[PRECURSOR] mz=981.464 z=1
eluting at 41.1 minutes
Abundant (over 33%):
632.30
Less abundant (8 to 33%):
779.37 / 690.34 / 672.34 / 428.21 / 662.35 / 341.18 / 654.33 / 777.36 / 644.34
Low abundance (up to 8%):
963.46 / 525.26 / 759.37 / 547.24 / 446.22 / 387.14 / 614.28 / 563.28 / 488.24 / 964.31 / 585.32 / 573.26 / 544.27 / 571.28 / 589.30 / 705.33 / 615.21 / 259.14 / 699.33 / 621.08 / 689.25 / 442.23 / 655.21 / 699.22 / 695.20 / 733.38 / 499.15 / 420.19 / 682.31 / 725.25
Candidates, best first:
* TTFPSGVSW | high
Mods: none; Monoisotopic mass: 980.4603 Da; Protein match: Sodium-dependent glucose transporter 1 (MFSD4B, Q5TF39); Position in protein: 335-343; Precursor neutral mass: 980.457 Da; Order not fixed by the main ion series: P4-V7
Marked peaks: y6 (632.30) | y7 (779.37) | b7 (690.34) | b8 (777.36) | y6-H2O (614.28) | b6-H2O (573.26) | b7-H2O (672.34) | b8-H2O (759.37) | a7 (662.35) | precursor-H2O (963.46) | internal PSGV (341.18) | internal PSGVS (428.21)

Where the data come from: The sample under study is from Homo sapiens. Recorded for this sample: material: pleural effusion cells; clinical group: epithelioid malignant pleural mesothelioma; extract: HLA class I peptides (W6/32 immunoprecipitation). Protease: none. The experiment used Bruker Daltonics timsTOF series as its mass spectrometer.